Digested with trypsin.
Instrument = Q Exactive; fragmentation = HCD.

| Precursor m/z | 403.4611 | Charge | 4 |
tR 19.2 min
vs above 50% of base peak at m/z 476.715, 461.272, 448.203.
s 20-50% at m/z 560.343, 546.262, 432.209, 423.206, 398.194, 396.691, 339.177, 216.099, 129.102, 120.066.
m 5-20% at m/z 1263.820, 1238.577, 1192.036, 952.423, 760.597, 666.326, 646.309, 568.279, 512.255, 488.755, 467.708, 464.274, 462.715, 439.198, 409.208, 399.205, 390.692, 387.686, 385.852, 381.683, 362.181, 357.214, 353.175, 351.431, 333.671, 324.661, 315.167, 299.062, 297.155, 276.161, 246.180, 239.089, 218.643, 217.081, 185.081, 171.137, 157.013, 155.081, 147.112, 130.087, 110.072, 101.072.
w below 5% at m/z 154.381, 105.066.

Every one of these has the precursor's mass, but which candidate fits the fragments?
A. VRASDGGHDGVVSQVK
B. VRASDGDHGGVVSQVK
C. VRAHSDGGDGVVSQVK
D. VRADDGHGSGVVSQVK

Answer: C, VRAHSDGGDGVVSQVK.

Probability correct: 99%
Peak assignments: 476.715 b10++, 461.272 y4, 448.203 b9++, 560.343 y5, 129.102 y1-H2O, 216.099 internal SQ, 439.198 b9-H2O++, 390.692 b8++, 110.072 imm(H), 952.423 b10, 101.072 imm(Q), 315.167 internal VSQ, 333.671 b6++, 464.274 b4, 147.112 y1, 246.180 y2, 130.087 y1-NH3, 381.683 b8-H2O++, 467.708 b10-H2O++, 297.155 internal VSQ-H2O, 399.205 prec-NH3++++, 353.175 b7-H2O++, 276.161 b5++, 666.326 b6, 362.181 b7++, 357.214 y3-NH3, 324.661 b6-H2O++